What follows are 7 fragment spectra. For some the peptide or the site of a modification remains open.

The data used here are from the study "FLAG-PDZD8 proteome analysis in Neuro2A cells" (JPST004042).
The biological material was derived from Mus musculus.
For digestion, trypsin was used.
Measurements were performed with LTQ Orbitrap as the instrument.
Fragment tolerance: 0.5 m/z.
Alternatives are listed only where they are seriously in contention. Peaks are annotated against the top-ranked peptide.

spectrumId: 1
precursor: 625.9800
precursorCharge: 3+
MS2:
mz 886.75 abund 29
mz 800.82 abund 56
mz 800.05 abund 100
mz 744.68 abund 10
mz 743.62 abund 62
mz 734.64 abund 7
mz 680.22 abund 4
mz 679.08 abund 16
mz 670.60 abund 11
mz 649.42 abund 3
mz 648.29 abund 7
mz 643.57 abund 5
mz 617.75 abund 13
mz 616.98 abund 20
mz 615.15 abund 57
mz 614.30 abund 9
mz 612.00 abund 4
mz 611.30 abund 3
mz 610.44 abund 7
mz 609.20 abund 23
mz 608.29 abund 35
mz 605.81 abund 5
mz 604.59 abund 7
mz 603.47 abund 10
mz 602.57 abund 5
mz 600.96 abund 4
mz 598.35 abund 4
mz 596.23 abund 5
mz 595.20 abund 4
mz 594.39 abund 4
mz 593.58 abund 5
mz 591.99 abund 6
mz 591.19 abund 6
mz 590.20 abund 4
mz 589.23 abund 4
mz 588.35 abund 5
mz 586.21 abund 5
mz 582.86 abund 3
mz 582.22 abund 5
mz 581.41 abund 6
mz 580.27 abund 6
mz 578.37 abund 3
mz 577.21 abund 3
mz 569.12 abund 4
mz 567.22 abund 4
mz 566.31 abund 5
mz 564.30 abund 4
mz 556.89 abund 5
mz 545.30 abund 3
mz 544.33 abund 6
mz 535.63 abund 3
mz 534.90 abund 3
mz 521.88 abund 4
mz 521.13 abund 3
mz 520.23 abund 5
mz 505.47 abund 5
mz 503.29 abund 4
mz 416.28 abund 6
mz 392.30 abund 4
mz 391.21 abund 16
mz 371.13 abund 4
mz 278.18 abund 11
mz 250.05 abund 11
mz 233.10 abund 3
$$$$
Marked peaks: y4 = 416.28; y5 +Q = 544.33; y10++ = 566.31; y11++ +P = 615.15; y12++ +Q = 679.08; y13++ +E = 743.62; y14++ +L = 800.05; b2 +NY = 278.18; b3 +L = 391.21; b4 +E = 520.23; b5 +Q = 648.29; b10-H2O++ = 608.29; a2 = 250.05; b3 iso1 = 392.30; b5 iso1 = 649.42
Candidate: NYLEQPGKEC[+71.0371]VQPATK
Confidence: 0.70

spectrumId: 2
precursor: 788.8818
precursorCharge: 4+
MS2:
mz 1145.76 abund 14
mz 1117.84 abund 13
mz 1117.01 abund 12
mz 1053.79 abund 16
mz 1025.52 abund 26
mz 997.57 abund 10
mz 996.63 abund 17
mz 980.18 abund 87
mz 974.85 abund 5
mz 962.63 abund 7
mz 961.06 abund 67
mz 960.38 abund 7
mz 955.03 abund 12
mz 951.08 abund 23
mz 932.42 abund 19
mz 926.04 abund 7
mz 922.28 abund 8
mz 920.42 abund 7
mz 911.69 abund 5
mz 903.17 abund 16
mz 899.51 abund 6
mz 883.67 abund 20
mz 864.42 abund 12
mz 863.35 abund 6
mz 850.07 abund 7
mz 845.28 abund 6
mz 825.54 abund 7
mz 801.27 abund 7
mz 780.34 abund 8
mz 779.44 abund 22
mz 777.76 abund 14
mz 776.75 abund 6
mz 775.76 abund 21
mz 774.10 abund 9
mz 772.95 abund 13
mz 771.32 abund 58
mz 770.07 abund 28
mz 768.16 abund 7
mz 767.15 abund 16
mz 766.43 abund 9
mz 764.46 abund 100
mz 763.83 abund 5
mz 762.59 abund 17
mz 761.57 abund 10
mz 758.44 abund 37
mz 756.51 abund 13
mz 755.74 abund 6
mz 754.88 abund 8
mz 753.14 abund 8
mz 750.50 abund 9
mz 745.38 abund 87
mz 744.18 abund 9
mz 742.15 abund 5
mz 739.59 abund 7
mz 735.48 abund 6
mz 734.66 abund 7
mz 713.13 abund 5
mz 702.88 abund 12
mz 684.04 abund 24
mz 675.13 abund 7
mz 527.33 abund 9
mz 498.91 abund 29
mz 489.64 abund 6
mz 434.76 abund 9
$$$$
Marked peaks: -
Candidate: none found

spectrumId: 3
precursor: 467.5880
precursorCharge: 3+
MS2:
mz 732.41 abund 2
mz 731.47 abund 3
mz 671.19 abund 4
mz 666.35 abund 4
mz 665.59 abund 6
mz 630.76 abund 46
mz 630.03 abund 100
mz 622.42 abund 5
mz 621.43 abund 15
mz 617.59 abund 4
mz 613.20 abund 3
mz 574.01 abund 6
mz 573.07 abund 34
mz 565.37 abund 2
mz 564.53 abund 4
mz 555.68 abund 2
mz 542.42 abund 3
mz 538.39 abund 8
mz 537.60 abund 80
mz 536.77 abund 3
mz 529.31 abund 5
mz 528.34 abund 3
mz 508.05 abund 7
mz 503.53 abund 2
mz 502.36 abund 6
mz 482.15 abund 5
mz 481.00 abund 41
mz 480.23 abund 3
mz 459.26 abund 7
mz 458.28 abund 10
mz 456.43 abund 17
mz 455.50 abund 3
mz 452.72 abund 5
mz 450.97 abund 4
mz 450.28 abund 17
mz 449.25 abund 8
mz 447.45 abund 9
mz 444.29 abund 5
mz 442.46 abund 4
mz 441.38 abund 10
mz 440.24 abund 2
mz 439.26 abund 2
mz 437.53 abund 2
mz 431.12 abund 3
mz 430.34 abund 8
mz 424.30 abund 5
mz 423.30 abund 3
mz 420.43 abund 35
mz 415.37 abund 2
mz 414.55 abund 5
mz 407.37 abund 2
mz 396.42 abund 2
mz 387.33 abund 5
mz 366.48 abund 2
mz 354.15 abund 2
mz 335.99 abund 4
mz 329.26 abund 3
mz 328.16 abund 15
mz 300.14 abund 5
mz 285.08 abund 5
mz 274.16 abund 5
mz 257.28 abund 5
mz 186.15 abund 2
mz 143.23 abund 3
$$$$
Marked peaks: y2 +VR = 274.16; y3 +L = 387.33; y4 +D = 502.36; y6 +NN[+0.9840] = 731.47; y8++ +TK = 481.00; y9++ +I = 537.60; y10++ +A = 573.07; y11++ +N = 630.03; y11+++ = 420.43; b2 +AA = 143.23; b4 +NA = 328.16; b5 +I = 441.38; b6 +T = 542.42; b9++ +KNN[+0.9840] = 450.28; b5 iso1 = 442.46; y4 iso1 = 503.53
Candidate: AANAITKNN[+0.9840]DLVR
Confidence: 0.75
Could also be: AANAITKN[+0.9840]NDLVR (prob. 0.25)

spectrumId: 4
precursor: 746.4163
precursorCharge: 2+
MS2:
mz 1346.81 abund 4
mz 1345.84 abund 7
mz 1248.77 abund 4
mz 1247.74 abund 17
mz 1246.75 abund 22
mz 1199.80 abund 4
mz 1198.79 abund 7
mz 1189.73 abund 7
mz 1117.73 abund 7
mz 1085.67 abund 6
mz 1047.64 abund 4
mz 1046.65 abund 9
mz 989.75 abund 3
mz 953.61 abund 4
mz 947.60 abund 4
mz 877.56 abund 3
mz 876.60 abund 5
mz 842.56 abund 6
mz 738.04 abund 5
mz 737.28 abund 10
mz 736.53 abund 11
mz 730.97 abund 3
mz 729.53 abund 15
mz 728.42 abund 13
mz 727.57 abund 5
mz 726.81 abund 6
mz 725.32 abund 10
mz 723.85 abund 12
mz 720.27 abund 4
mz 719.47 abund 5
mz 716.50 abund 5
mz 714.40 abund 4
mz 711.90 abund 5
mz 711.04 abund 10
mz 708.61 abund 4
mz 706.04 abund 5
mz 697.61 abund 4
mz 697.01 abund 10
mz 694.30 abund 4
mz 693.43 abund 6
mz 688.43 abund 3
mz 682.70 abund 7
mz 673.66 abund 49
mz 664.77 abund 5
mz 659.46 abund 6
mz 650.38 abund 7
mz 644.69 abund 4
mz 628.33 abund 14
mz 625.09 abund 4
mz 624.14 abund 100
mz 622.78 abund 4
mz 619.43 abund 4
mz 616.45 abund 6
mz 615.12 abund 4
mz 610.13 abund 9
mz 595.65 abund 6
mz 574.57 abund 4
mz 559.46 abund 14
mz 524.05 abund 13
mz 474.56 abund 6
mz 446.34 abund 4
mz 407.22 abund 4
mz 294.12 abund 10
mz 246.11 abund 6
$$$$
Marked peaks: y4 = 446.34; y6 +AV = 616.45; y8 +PE = 842.56; y10 +SR = 1085.67; y11 +L = 1198.79; y12++ +H[+57.0215] = 697.01; b2 +VH[+57.0215] = 294.12; b3 +L = 407.22; b5 +SR = 650.38; b7 +PE = 876.60; b8 +A = 947.60; b9 +V = 1046.65; b9++ = 524.05; b10 +A = 1117.73; b10++ = 559.46; b11 +E = 1246.75; b11++ = 624.14; b12 +V = 1345.84; b12++ = 673.66; y7-NH3 = 728.42; b6-H2O = 729.53; a6 = 719.47; b7 iso1 = 877.56; b9 iso1 = 1047.64; y11 iso1 = 1199.80; b11 iso1 = 1247.74; b12 iso1 = 1346.81
Candidate: VH[+57.0215]LSRPEAVAEVK
Confidence: 0.40
Could also be: [+57.0215]-VHLSRPEAVAEVK (prob. 0.35)

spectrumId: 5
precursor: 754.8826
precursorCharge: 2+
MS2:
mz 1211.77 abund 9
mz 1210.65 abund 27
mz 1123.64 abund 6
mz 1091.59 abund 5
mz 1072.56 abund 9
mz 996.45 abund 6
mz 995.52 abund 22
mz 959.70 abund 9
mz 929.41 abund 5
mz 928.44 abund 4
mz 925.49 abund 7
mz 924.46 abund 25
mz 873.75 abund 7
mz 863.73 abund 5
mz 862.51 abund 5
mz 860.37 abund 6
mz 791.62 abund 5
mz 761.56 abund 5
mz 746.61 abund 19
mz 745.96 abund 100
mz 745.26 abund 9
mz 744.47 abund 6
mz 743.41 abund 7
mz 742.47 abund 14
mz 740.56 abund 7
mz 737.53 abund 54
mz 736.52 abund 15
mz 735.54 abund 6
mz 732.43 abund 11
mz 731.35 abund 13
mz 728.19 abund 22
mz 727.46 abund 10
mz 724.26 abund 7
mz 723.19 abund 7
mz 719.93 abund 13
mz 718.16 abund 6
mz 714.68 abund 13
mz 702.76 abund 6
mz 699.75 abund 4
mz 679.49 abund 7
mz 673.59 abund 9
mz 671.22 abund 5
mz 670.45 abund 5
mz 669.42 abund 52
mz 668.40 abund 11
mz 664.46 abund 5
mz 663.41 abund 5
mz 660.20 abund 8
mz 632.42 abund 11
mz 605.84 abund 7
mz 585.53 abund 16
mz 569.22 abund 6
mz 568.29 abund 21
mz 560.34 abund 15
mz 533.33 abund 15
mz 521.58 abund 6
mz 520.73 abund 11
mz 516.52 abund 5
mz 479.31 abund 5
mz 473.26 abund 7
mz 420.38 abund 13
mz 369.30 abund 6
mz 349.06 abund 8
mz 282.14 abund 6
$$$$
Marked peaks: y4 = 420.38; y5 +L = 533.33; y6 +V = 632.42; y7 +E = 761.56; y8 +Y = 924.46; y9 +A = 995.52; y10 +Q = 1123.64; y11 +S = 1210.65; y11++ = 605.84; b5 = 585.53; b2-NH3 = 282.14; b3-NH3 = 369.30; b5-NH3 = 568.29; b6-NH3 = 731.35; b7-NH3 = 860.37; b9-NH3 = 1072.56; p-H2O++ = 745.96; b5-NH3 iso1 = 569.22; y8 iso1 = 925.49; y9 iso1 = 996.45; y11 iso1 = 1211.77
Candidate: [+57.0215]-QISQAYEVLADSK
Confidence: 0.60

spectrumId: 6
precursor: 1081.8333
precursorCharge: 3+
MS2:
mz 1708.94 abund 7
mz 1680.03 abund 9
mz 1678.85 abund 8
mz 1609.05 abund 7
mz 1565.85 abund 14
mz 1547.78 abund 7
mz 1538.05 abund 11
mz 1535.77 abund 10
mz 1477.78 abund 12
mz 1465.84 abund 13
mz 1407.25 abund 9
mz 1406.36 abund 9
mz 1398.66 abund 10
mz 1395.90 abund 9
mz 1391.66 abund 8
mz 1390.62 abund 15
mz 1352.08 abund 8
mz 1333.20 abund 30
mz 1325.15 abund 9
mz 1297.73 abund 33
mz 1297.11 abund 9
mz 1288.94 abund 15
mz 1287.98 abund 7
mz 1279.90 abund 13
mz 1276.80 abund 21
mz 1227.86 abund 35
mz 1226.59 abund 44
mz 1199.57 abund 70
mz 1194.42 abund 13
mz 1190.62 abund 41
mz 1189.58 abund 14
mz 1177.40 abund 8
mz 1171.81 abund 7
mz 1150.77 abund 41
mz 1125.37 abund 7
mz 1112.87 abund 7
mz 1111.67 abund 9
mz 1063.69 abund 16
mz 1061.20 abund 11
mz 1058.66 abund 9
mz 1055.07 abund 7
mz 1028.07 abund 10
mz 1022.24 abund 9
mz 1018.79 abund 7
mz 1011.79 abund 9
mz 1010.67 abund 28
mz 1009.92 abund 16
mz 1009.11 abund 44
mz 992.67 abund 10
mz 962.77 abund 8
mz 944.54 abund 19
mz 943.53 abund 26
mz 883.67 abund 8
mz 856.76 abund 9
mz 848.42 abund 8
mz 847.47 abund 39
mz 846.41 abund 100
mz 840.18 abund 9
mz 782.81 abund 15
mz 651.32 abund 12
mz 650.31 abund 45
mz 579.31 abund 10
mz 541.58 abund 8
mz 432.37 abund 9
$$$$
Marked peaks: y3 +QER = 432.37; y4 +M[+15.9949] = 579.31; y5 +A = 650.31; y7 +PV = 846.41; y11 = 1189.58; y13 +NS = 1390.62; y14 +S = 1477.78; y15++ +S = 782.81; y21++ = 1009.11; y24++ +PAD = 1150.77; y25++ +S = 1194.42; y28++ +GEE = 1352.08; b9 = 943.53; b11 +PA = 1111.67; b12 +D = 1226.59; b18 = 1678.85; b18++ = 840.18; b19++ +S = 883.67; b28++ = 1297.11; b30++ +AM[+15.9949] = 1406.36; y15-NH3 = 1547.78; y30++ or b15 = 1465.84; y5 iso1 = 651.32; y7 iso1 = 847.47; b9 iso1 = 944.54; y13 iso1 = 1391.66; b18 iso1 = 1680.03
Candidate: LAKVEGEESPADPAAAAASSNSDGGNPVAM[+15.9949]QER picked at isotope +1
Confidence: 0.70
Could also be: LAKVEGEESPADPAAAAASSN[+0.9840]SDGGNPVAM[+15.9949]QER (prob. 0.15)

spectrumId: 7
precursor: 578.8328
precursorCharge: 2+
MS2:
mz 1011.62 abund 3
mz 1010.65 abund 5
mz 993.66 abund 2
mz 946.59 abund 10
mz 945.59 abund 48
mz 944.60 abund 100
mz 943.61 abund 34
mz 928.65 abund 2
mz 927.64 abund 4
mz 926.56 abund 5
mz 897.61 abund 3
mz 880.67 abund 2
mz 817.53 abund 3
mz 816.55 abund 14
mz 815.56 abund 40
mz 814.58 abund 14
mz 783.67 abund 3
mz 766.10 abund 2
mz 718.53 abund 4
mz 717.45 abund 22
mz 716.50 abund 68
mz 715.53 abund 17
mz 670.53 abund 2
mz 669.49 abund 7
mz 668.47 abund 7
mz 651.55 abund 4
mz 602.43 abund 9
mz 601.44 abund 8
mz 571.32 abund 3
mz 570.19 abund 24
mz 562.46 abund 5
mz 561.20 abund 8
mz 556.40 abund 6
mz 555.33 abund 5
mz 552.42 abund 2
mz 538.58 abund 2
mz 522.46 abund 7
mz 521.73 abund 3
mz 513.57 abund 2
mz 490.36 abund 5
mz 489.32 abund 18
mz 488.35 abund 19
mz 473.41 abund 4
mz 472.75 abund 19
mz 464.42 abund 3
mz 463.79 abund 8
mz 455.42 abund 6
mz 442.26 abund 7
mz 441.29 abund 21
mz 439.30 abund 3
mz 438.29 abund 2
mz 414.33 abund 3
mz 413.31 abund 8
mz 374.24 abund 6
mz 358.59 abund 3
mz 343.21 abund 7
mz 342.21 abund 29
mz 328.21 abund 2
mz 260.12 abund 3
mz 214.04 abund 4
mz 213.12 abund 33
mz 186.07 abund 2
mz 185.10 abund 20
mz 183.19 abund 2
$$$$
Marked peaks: y2 +IK = 260.12; y3 +N = 374.24; y4 +N[+0.9840] = 489.32; y5 +L = 602.43; y6 +N = 716.50; y7 +V = 815.56; y8 +E = 944.60; y8++ = 472.75; y9++ +V = 522.46; b2 +LV = 213.12; b3 +E = 342.21; b4 +V = 441.29; b5 +N = 555.33; b6 +L = 668.47; b8 +N[+0.9840]N = 897.61; b9 +I = 1010.65; y8-H2O = 926.56; y8-H2O++ = 463.79; b9-NH3 = 993.66; a2 = 185.10; a4 = 413.31; p-H2O++ = 570.19; b4 iso1 = 442.26; y4 iso1 = 490.36; y6 iso1 = 717.45; y7 iso1 = 816.55; y8 iso1 = 945.59; b9 iso1 = 1011.62
Candidate: LVEVNLN[+0.9840]NIK
Confidence: 0.60
Could also be: LVEVN[+0.9840]LNNIK (prob. 0.35)